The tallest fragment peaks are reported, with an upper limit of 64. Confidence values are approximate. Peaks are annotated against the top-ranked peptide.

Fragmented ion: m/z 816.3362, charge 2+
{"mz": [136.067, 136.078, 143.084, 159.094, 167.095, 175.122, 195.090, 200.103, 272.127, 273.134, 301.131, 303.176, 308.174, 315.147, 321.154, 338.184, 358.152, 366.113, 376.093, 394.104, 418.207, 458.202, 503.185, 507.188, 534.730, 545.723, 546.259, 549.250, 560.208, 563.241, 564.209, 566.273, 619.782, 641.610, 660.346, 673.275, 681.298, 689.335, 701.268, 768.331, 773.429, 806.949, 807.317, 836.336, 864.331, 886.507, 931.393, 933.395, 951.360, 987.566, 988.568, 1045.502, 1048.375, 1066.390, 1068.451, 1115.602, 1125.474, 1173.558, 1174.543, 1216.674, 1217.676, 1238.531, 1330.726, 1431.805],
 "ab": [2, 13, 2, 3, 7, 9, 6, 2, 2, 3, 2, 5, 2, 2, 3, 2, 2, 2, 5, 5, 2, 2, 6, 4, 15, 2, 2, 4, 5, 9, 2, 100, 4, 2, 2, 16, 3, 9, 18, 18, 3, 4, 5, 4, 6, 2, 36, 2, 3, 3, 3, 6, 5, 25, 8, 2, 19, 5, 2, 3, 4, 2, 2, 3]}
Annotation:
m/z 338.184: y2
m/z 566.273: y4
m/z 681.298: y5
m/z 768.331: y6
m/z 931.393: y7
m/z 1068.451: y8
m/z 534.730: y8 2+
m/z 1125.474: y9
m/z 563.241: y9 2+
m/z 619.782: y10 2+
m/z 394.104: b3
m/z 507.188: b4
m/z 564.209: b5
m/z 701.268: b6
m/z 864.331: b7
m/z 951.360: b8
m/z 1066.390: b9
m/z 321.154: y2-NH3
m/z 549.250: y4-NH3
m/z 376.093: b3-H2O
m/z 1048.375: b9-H2O
m/z 366.113: a3
m/z 673.275: a6
m/z 836.336: a7
m/z 273.134: HY-CO internal
m/z 301.131: HY internal
m/z 358.152: GHY internal
m/z 503.185: HYSD internal
Best hit: C[Pyro-carbamidomethyl]SYLGHYSDPMYR
Probability correct: 0.70

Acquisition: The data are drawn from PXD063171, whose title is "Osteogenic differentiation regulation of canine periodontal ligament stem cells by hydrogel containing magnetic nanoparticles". The origin of the sample is Canis lupus lupus. The sample: material: periodontal ligament stem cells. Protease used: trypsin. The instrument was Q Exactive.